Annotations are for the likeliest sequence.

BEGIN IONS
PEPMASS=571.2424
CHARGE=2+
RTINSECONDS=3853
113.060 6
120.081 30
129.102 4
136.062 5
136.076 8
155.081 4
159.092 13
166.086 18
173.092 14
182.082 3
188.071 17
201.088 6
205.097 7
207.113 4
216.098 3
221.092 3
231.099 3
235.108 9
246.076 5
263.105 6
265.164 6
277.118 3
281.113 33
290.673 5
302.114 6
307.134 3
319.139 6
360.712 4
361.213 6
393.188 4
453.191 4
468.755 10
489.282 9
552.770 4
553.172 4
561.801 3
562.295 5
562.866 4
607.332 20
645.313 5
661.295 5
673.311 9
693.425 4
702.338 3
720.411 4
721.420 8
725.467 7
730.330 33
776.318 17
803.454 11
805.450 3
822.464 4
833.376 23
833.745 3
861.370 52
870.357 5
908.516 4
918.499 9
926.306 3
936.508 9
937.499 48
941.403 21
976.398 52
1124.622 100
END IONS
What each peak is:
y1 +F 166.086
y2 +D 281.113
y7 870.357
y8 +A 941.403
b2 +AE 201.088
b6 673.311
b7 +G 730.330
b8 +M 861.370
b9 +D 976.398
y2-H2O 263.105
a2 173.092
a6 645.313
a7 702.338
a8 833.376
imm(F) 120.081
Best match: AEARNMGMDF (0.99)
Mods: none; Chemical formula: C46H72N14O16S2; Precursor error: +0.9 ppm; Explained intensity: 41%; From protein: Procollagen-lysine,2-oxoglutarate 5-dioxygenase 2 (PLOD2, O00469); Position in protein: 369-378; Organism: Homo sapiens; Observed mass: 1140.470 Da

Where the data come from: The analysed material came from Homo sapiens. Digestion protocol: none (no protease). Spectra from Orbitrap Ascend.